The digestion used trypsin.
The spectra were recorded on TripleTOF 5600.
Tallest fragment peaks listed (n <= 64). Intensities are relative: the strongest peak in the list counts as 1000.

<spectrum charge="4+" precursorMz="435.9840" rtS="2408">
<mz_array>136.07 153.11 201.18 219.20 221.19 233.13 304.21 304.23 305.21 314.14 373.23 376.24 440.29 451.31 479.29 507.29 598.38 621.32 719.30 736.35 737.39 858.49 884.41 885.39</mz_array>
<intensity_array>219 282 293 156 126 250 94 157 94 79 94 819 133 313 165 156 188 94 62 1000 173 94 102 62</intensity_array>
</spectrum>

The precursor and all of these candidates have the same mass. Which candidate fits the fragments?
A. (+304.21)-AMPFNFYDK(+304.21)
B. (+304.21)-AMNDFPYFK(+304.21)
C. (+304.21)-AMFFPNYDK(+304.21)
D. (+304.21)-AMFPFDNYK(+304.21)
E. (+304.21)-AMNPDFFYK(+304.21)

The answer is B, (+304.21)-AMNDFPYFK(+304.21). Series b and y, matched ions: 3 for A, 6 for B, 3 for C, 3 for D and 4 for E.

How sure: confident, 99%
Fragment annotation:
ion	m/z
Y immonium	136.07
b1	376.24
y1	451.31
a2	479.29
y2	598.38
b3	621.32
b4	736.35
y4	858.49